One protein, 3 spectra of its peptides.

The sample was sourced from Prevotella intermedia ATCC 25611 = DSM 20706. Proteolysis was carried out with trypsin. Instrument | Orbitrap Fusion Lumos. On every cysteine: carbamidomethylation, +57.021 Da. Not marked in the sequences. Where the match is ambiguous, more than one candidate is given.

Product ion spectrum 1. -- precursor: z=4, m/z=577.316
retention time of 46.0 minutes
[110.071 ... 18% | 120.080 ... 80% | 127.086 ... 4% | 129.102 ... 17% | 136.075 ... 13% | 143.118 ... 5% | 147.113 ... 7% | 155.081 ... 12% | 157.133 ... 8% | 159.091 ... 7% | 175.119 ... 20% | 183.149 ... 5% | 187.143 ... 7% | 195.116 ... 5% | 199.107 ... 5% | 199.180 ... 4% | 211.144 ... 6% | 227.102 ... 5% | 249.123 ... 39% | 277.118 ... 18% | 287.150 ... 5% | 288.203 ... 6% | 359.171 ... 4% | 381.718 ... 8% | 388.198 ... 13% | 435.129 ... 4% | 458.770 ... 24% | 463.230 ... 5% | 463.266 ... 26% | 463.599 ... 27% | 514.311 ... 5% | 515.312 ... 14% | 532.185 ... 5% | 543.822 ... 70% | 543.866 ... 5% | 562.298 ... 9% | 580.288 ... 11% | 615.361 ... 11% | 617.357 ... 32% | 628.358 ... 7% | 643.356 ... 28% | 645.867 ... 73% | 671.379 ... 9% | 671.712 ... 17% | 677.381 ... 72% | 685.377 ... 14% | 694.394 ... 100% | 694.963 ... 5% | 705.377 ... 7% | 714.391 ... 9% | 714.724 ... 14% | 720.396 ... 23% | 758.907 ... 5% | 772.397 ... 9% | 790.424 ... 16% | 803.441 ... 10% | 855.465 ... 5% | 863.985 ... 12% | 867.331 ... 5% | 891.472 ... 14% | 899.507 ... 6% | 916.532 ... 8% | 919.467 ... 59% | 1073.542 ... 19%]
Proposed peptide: FEFRPLEPGFGITIGNSLRR, confident, 99%
Peak assignments:
- F immonium, 120.080
- int(PG-CO), 127.086
- int(PG), 155.081
- y1, 175.119
- int(PL-CO), 183.149
- int(EP-CO), 199.107
- int(PL), 211.144
- int(EP), 227.102
- a2, 249.123
- b2, 277.118
- int(PGFG), 359.171
- y8++, 458.770
- y13+++, 463.266
- y13+++ M+1, 463.599
- y4-NH3, 514.311
- y9++, 515.312
- y10++, 543.822
- b4, 580.288
- y11++, 617.357
- y17+++, 628.358
- y12++, 645.867
- y18+++, 677.381
- y6-NH3, 685.377
- y13++, 694.394
- y19+++, 720.396
- b6, 790.424
- y16-NH3++, 855.465
- y16++, 863.985
- a7, 891.472
- y8-NH3, 899.507
- y8, 916.532
- b7, 919.467
- b9, 1073.542

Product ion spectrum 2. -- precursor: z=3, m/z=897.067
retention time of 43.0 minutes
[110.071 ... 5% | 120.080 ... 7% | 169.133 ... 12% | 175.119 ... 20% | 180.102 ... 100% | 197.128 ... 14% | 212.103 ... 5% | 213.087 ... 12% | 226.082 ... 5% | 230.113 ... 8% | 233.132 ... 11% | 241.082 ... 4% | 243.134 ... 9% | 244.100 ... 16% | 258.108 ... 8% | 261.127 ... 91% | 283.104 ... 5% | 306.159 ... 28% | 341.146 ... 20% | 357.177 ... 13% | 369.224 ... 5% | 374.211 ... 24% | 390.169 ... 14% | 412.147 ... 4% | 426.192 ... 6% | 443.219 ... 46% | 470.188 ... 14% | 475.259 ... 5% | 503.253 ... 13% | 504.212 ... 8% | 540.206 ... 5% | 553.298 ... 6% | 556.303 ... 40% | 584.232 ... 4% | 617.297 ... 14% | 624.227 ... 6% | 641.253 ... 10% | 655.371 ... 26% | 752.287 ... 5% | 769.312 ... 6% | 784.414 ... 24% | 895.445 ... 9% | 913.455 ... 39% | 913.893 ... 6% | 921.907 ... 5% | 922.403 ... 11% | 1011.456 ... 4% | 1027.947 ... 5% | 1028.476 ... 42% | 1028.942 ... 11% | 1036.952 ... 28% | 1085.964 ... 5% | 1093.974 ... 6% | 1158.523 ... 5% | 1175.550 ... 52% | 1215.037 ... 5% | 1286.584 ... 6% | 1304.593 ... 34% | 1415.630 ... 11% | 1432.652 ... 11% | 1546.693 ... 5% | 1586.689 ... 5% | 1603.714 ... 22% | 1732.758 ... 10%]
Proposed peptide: IM(ox)LENPDQEGNQEFDEEVLHMR, confident, 99%
Peak assignments:
- H immonium, 110.071
- F immonium, 120.080
- y1, 175.119
- b2-CH4SO, 197.128
- int(NP), 212.103
- int(PD), 213.087
- int(QE-CO), 230.113
- a2, 233.132
- int(LE), 243.134
- int(QE), 258.108
- b2, 261.127
- y2, 306.159
- int(ENP), 341.146
- int(LEN), 357.177
- b3, 374.211
- int(M(ox)LE), 390.169
- y3-NH3, 426.192
- y3, 443.219
- int(PDQE), 470.188
- a4, 475.259
- b4, 503.253
- int(M(ox)LEN), 504.212
- b5-CH4SO, 553.298
- y4, 556.303
- b5, 617.297
- int(PDQEGN), 641.253
- y5, 655.371
- y6, 784.414
- y7-H2O, 895.445
- y7, 913.455
- y15-H2O++, 921.907
- y15-NH3++, 922.403
- y8-NH3, 1011.456
- y17-H2O++, 1027.947
- y8, 1028.476
- y17++, 1036.952
- y18++, 1093.974
- y9-NH3, 1158.523
- y9, 1175.550
- y20++, 1215.037
- y10-H2O, 1286.584
- y10, 1304.593
- y11-NH3, 1415.630
- y11, 1432.652
- y12, 1546.693
- y13-NH3, 1586.689
- y13, 1603.714
- y14, 1732.758

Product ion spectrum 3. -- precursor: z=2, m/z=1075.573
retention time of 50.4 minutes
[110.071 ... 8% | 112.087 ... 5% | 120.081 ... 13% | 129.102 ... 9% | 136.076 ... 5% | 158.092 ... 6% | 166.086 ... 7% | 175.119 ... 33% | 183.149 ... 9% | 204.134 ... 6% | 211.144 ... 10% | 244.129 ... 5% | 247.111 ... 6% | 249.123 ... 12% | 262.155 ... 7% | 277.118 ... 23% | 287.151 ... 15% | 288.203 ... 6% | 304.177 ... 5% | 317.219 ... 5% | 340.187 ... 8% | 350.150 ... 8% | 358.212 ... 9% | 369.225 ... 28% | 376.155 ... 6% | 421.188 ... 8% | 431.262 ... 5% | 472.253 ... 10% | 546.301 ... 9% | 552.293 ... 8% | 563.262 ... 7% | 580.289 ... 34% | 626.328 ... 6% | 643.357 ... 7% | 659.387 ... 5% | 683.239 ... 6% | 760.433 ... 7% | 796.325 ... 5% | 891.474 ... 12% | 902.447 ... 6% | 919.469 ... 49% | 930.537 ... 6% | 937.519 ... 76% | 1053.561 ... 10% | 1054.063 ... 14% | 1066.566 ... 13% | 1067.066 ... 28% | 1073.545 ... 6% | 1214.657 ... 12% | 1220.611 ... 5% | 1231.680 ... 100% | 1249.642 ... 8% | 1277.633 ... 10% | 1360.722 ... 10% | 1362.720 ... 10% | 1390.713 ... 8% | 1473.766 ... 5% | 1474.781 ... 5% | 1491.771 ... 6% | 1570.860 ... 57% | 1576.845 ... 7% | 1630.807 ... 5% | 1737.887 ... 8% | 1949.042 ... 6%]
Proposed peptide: FEFRPLEPGFGITIGNSLR, confident, 99%
Peak assignments:
- R-NH3 immonium, 112.087
- F immonium, 120.081
- y1-NH3, 158.092
- y1, 175.119
- int(PL-CO), 183.149
- int(PL), 211.144
- a2, 249.123
- b2, 277.118
- y2, 288.203
- int(FR), 304.177
- int(PLE), 340.187
- y3-NH3, 358.212
- y4-NH3, 472.253
- y5, 546.301
- a4, 552.293
- b4-NH3, 563.262
- b4, 580.289
- y6, 659.387
- y7, 760.433
- a7, 891.474
- b7-NH3, 902.447
- b7, 919.469
- y9, 930.537
- y17++, 937.519
- prec-H2O++, 1066.566
- prec-NH3++, 1067.066
- b9, 1073.545
- y12-NH3, 1214.657
- b10, 1220.611
- y12, 1231.680
- a11, 1249.642
- b11, 1277.633
- y13, 1360.722
- a12, 1362.720
- b12, 1390.713
- b13-H2O, 1473.766
- b13-H2O M+1, 1474.781
- b13, 1491.771
- y15, 1570.860

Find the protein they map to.
DNA-directed RNA polymerase subunit alpha (rpoA, A0A2G8I966).

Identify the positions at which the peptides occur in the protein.
FEFRPLEPGFGITIGNSLR (24-42), FEFRPLEPGFGITIGNSLRR (24-43), IMLENPDQEGNQEFDEEVLHMR (233-254).

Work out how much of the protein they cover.
Coverage by residue: 42 of 332 (13%).